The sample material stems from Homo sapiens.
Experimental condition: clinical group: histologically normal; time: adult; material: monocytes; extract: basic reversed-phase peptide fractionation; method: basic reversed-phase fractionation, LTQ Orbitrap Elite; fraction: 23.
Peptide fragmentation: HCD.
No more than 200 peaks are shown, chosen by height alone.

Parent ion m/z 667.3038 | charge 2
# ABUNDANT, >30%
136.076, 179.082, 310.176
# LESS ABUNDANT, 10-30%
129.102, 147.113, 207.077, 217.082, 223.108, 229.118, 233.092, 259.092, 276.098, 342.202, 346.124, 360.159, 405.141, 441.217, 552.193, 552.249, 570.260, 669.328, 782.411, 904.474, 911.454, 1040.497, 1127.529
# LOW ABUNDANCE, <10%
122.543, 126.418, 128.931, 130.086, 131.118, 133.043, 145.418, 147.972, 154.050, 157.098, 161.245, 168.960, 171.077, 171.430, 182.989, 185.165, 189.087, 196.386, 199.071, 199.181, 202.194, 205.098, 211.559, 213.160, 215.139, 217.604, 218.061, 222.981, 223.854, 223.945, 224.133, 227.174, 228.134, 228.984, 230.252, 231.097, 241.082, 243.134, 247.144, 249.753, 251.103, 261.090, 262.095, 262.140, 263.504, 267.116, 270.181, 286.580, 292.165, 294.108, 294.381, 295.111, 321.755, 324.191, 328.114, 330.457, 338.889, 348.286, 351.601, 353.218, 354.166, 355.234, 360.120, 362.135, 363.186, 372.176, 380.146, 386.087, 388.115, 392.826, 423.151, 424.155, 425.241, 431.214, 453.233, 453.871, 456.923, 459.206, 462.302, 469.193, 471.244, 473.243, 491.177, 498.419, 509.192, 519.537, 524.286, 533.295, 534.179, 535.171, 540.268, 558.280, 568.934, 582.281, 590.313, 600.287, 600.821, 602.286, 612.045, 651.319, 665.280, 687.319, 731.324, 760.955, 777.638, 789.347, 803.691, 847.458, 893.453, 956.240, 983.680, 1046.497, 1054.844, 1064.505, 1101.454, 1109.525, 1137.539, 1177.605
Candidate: (+43.01)-YSEEIVEMYK - high, 99%
Formula: C59H88N12O21S | Precursor error: +1.7 ppm | Explained intensity: 72% | Bond coverage: 9 of 9 | Protein's organism: Homo sapiens | Observed mass: 1332.593 Da
Marked peaks:
129.10 → y1-H2O
130.09 → y1-NH3
136.08 → imm(Y)
147.11 → y1
179.08 → a1
185.17 → int. IV-CO
189.09 → int. SE-CO
199.07 → int. SE-H2O
207.08 → b1
213.16 → int. IV
215.14 → int. EI-CO
217.08 → int. SE
229.12 → int. VE
231.10 → int. EE-CO
241.08 → int. EE-H2O
243.13 → int. EI
259.09 → int. EE
261.09 → int. EM
262.10 → int. EM M+1
267.12 → int. MY-CO
276.10 → b2-H2O
292.17 → y2-H2O
294.11 → b2
295.11 → int. MY
310.18 → y2
324.19 → int. EIV-H2O
328.11 → int. SEE-H2O
342.20 → int. EIV
346.12 → int. SEE
354.17 → int. EEI-H2O
360.16 → int. VEM
372.18 → int. EEI
405.14 → b3-H2O
423.15 → b3
424.16 → int. EMY
441.22 → y3
459.21 → int. SEEI
471.24 → int. EEIV
473.24 → int. IVEM
534.18 → b4-H2O
552.19 → b4
552.25 → y4-H2O
570.26 → y4
651.32 → y5-H2O
665.28 → b5
669.33 → y5
782.41 → y6
911.45 → y7
1040.50 → y8
1109.53 → y9-H2O
1127.53 → y9